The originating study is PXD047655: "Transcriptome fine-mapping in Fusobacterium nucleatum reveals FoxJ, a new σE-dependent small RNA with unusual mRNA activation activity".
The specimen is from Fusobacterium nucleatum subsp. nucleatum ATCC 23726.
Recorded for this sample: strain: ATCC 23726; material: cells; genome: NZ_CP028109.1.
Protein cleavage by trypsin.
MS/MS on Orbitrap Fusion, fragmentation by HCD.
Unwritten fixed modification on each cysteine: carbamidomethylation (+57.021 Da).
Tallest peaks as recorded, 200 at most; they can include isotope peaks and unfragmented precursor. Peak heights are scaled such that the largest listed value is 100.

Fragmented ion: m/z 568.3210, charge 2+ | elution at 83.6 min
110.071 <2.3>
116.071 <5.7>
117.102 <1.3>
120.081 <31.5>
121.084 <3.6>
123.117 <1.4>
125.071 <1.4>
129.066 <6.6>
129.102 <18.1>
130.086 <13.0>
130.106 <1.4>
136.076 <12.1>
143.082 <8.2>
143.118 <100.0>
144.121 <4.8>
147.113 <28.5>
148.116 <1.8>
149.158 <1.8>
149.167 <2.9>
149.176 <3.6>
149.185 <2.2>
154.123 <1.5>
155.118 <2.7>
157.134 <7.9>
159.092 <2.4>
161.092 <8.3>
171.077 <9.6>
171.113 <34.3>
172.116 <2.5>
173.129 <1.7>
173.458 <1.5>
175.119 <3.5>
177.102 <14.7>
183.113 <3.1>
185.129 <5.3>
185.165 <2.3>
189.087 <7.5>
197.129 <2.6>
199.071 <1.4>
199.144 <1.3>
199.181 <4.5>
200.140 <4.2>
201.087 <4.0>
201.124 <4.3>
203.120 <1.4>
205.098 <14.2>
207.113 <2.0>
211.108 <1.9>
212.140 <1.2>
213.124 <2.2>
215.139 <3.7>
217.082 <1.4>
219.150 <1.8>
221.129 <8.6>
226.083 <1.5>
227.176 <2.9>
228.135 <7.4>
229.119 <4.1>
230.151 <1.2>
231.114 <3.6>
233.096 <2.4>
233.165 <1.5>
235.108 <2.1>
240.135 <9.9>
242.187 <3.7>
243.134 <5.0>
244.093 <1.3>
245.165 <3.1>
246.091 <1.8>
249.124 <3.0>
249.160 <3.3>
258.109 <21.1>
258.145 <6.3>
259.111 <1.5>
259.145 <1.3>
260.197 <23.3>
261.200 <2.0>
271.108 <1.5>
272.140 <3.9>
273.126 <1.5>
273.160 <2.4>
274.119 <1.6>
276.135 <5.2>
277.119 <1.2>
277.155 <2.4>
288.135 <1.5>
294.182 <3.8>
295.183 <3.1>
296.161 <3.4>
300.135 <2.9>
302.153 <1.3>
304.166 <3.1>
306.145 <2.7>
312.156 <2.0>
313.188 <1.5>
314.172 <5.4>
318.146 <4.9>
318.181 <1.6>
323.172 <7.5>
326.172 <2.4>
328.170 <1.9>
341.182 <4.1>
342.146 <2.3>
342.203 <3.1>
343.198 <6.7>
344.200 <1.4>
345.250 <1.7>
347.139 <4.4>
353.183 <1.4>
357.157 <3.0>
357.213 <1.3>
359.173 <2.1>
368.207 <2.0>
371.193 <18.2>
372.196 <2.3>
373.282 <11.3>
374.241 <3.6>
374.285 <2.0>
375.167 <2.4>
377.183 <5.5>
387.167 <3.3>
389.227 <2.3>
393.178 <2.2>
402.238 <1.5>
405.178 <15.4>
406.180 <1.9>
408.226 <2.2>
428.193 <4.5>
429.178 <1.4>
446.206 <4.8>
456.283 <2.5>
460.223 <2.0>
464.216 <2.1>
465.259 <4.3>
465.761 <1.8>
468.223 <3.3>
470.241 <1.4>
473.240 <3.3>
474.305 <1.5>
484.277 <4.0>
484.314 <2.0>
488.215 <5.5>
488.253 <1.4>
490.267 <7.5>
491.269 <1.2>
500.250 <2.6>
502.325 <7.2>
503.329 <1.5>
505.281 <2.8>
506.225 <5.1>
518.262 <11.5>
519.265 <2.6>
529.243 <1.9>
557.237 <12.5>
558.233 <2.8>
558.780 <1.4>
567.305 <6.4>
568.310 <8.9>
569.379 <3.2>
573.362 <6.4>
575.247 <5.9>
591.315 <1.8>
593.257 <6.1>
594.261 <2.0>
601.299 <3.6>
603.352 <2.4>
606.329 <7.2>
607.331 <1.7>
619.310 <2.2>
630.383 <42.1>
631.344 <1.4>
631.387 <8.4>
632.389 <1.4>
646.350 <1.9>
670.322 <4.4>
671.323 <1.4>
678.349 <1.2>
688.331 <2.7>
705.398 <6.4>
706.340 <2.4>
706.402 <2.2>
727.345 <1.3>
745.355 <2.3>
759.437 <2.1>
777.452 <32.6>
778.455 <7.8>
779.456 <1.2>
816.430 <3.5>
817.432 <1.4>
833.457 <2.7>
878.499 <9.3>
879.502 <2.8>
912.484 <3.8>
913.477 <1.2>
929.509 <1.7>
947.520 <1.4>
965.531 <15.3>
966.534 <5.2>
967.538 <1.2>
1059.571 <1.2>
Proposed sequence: GLSTFGAEIIK
Confidence in the match: almost certain
Modifications: none
Explained intensity: 62%
Bond coverage: 9 of 10
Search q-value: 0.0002
Taxon: Fusobacterium nucleatum
Precursor neutral mass: 1134.627 Da
Order not fixed by the main ion series: G1-L2
Annotated peaks: 120.081 (F immonium), 121.084 (F immonium iso1), 129.066 (int(GA)), 129.102 (y1-18), 130.086 (y1-17), 130.106 (y1-18 iso1), 143.118 (a2), 144.121 (a2 iso1), 147.113 (y1), 148.116 (y1 iso1), 161.092 (int(ST-28)), 171.077 (int(ST-18)), 171.113 (b2), 172.116 (b2 iso1), 173.129 (int(LS-28)), 177.102 (int(FG-28)), 183.113 (int(LS-18)), 189.087 (int(ST)), 199.181 (int(II-28)), 201.087 (int(AE)), 201.124 (int(LS)), 205.098 (int(FG)), 215.139 (int(EI-28)), 221.129 (int(TF-28)), 227.176 (int(II)), 230.151 (a3), 231.114 (int(TF-18)), 240.135 (b3-18), 242.187 (y2-18), 243.134 (int(EI)), 249.124 (int(TF)), 258.109 (int(GAE)), 258.145 (b3), 259.111 (int(GAE) iso1), 260.197 (y2), 261.200 (y2 iso1), 276.135 (int(FGA)), 288.135 (int(TFG-18)), 296.161 (int(AEI-18)), 306.145 (int(TFG)), 314.172 (int(AEI)), 341.182 (b4-18), 371.193 (int(GAEI)), 372.196 (int(GAEI) iso1), 373.282 (y3), 374.285 (y3 iso1), 377.183 (int(TFGA)), 389.227 (y7^2+), 393.178 (int(STFG)), 405.178 (int(FGAE)), 406.180 (int(FGAE) iso1), 484.314 (y4-18), 488.253 (b5-18), 502.325 (y4), 503.329 (y4 iso1), 573.362 (y5), 630.383 (y6), 631.387 (y6 iso1), 632.389 (y6 iso2), 745.355 (b8-18), 759.437 (y7-18), 777.452 (y7), 778.455 (y7 iso1), 779.456 (y7 iso2), 878.499 (y8), 879.502 (y8 iso1), 947.520 (y9-18), 965.531 (y9), 966.534 (y9 iso1), 967.538 (y9 iso2)